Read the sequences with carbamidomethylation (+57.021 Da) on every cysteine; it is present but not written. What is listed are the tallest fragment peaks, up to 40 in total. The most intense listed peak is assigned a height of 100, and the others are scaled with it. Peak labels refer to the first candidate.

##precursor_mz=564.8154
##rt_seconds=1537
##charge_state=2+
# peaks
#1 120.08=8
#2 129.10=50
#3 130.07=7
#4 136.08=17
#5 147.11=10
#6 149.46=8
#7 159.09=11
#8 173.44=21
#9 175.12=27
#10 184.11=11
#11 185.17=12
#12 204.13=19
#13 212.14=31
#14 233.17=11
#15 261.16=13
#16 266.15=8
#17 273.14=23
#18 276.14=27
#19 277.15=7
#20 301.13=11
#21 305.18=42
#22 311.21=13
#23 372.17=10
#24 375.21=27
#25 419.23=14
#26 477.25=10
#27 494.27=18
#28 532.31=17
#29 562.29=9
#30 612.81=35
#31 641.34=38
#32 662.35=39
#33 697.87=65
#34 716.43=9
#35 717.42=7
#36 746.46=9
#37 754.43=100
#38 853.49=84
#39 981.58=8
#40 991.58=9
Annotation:
120.08  F immonium
136.08  Y immonium
175.12  y1
212.14  b2-CH4SO
233.17  internal LF-CO
261.16  internal LF
276.14  b2
311.21  b3-CH4SO
375.21  b3
419.23  b7-H2O++
477.25  y4-NH3
494.27  y4
641.34  y5
754.43  y6
853.49  y7
981.58  y8
Shortlist:
- M[Oxidation]KVLFYGVR	99%
Chemical formula: C53H85N13O12S; Mass error: +0.1 ppm; Matched intensity: 50%; Cleavages seen: 6 of 8; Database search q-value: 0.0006; Taxon: Fusobacterium nucleatum; Neutral mass: 1127.616 Da

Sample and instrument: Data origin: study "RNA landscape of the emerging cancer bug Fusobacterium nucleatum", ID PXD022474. Material from Fusobacterium nucleatum subsp. nucleatum ATCC 23726 was analysed. Protease for the digest: trypsin. Data were collected with HCD fragmentation on Orbitrap Fusion.